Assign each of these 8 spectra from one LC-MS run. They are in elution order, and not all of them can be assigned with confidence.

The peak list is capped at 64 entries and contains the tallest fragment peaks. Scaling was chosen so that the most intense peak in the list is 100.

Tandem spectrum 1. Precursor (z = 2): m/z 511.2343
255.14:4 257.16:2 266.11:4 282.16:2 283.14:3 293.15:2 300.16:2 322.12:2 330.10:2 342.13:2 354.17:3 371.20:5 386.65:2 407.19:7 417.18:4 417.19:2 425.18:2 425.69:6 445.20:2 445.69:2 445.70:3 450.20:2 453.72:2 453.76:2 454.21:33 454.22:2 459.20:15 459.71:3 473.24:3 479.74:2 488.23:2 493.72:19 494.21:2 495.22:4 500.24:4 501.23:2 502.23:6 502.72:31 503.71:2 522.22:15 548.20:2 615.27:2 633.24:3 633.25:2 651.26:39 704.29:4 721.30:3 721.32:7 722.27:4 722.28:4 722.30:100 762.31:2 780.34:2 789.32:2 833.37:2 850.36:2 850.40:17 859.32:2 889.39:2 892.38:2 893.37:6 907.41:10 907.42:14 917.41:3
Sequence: NGKAEDN(-nh3)YK
Confidence: medium, 70%
Runners-up: something else [very low, 30%]
Peak annotations: 257.16 is internal-GKA; 282.16 is b3-H2O+; 283.14 is b3-NH3+; 293.15 is y2-NH3+; 300.16 is b3+; 371.20 is b4+; 407.19 is y3+; 417.19 is y7-NH3++; 445.70 is y8-NH3++; 454.21 is y8++; 500.24 is b5+; 502.23 is precursor-H2O++; 502.72 is precursor-NH3++; 522.22 is y4+; 615.27 is b6+; 633.25 is y5-H2O+; 651.26 is y5+; 704.29 is y6-H2O+; 722.30 is y6+; 833.37 is y7-NH3+; 850.40 is y7+; 889.39 is y8-H2O+; 907.42 is y8+

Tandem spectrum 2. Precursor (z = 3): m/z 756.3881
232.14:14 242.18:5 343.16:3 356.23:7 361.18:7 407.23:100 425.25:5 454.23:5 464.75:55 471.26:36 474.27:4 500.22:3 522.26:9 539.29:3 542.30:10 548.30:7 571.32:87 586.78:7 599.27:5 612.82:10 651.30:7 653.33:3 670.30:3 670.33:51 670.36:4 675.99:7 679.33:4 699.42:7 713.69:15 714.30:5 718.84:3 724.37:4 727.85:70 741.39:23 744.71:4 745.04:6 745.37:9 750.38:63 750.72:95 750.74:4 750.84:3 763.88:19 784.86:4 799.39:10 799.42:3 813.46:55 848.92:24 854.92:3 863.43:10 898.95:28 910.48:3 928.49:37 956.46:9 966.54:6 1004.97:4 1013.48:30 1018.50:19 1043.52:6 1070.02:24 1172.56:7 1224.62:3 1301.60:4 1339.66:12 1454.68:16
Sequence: unidentified

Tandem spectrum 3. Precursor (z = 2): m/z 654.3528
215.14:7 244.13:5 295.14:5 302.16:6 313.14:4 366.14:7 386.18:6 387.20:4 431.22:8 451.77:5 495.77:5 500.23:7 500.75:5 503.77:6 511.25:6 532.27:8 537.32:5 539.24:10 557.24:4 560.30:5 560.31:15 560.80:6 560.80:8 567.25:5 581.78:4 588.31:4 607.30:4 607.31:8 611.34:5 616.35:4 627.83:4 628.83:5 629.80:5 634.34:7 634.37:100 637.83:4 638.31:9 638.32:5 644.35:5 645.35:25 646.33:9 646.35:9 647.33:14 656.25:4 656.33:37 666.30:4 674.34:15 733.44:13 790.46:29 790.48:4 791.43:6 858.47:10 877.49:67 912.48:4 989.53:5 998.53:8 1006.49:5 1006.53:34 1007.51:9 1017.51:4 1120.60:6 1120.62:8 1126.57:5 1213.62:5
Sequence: STLESGVPSRFK
Confidence: high, 99%
Peak annotations: 431.22 is b4+; 500.23 is b5-H2O+; 503.77 is y9++; 537.32 is y4+; 560.31 is y10++; 616.35 is y5-H2O+; 634.37 is y5+; 645.35 is precursor-H2O++; 646.35 is a7+; 656.33 is b7-H2O+; 674.34 is b7+; 733.44 is y6+; 790.46 is y7+; 877.49 is y8+; 1006.53 is y9+

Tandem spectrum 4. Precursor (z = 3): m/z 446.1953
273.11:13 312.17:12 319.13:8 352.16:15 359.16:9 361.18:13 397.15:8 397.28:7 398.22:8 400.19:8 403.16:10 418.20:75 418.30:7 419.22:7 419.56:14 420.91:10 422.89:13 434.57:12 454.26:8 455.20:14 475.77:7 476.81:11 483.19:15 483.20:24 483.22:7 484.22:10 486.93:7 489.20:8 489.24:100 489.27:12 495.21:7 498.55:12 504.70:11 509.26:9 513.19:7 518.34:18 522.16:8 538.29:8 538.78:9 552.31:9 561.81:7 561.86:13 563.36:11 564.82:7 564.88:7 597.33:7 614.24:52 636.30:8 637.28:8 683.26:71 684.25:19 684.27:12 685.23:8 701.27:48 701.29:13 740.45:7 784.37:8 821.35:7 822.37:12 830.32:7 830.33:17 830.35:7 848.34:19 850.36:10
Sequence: E(me)HAMMSFAGADR
Confidence: fairly high, 85%
Runners-up: something else [very low, 15%]
Peak annotations: 273.11 is y2-NH3+; 352.16 is b3+; 361.18 is y3+; 400.19 is y4-H2O+; 418.20 is y4+; 455.20 is a4+; 483.20 is b4+; 489.24 is y5+; 614.24 is b5+; 636.30 is y6+; 683.26 is b6-H2O+; 701.27 is b6+; 830.33 is b7-H2O+; 848.34 is b7+

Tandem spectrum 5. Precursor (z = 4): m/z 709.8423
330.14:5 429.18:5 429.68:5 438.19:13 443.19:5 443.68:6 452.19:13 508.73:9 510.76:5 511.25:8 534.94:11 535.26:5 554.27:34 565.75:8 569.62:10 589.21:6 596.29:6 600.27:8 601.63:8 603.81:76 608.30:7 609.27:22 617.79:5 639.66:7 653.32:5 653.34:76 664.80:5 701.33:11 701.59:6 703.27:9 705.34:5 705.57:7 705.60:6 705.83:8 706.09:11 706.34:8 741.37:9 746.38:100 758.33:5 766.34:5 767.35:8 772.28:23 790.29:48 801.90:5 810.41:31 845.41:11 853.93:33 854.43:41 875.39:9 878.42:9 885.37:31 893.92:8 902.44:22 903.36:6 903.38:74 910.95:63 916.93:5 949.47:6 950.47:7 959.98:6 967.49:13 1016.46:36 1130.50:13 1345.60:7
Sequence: no peptide assigned

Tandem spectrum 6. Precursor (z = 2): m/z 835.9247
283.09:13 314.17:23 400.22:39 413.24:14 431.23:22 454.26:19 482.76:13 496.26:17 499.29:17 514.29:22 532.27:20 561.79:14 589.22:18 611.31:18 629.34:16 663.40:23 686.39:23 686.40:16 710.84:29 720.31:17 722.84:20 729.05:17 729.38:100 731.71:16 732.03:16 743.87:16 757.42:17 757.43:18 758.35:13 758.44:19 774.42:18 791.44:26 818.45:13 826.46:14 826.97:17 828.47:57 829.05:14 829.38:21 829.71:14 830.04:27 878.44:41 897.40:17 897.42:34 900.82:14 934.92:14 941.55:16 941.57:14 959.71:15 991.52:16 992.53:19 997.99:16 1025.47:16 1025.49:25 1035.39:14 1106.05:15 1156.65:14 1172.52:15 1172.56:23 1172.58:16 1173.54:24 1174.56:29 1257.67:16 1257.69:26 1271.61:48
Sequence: VSNVVFQCYTVAGQR
Confidence: medium, 75%
Runners-up: something else [very low, 25%]
Peak annotations: 400.22 is b4+; 431.23 is y4+; 499.29 is b5+; 629.34 is b6-NH3+; 774.42 is b7+; 897.42 is y8+; 1025.49 is y9+; 1172.56 is y10+; 1271.61 is y11+

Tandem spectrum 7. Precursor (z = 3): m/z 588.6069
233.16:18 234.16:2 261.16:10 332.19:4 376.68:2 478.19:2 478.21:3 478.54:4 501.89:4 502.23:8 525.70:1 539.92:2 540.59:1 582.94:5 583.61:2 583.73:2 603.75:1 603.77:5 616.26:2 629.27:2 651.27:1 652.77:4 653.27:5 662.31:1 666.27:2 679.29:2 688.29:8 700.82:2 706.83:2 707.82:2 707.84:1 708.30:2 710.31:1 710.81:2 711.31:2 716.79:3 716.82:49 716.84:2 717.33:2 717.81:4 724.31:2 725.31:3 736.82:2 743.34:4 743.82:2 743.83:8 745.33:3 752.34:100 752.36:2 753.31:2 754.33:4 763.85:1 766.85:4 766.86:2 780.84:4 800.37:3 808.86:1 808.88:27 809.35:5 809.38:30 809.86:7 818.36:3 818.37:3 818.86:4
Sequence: no reliable match

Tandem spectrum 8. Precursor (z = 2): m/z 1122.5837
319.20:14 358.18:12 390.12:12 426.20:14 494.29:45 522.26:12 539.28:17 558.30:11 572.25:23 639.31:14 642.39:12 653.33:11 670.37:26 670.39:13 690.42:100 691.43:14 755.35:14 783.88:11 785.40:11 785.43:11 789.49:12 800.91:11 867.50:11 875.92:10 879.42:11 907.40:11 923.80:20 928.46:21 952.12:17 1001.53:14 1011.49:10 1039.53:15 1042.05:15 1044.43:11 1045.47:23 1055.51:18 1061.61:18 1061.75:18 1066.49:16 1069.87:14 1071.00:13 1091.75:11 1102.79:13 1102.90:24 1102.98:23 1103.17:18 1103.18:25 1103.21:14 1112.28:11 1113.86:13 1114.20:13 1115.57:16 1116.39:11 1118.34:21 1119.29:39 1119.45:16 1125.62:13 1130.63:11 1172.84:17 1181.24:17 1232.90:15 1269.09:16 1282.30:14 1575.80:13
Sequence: DQISLLN(deam)GC(cam)LENPVPVFISK
Confidence: medium, 80%
Runners-up: something else [very low, 20%]
Peak annotations: 426.20 is b4-H2O+; 494.29 is y4+; 539.28 is b5-H2O+; 670.39 is b6+; 690.42 is y6+; 785.40 is b7+; 789.49 is y7+

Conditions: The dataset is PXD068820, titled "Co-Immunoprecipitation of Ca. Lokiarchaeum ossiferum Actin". The sample comes from Candidatus Lokiarchaeum ossiferum. Experimental condition: material: formaldehyde-crosslinked cell lysate; treatment: anti-Lokiactin antibody pull-down; extract: immunoprecipitation, on-bead digest. The proteins had been digested by trypsin. Instrument for these spectra: timsTOF HT.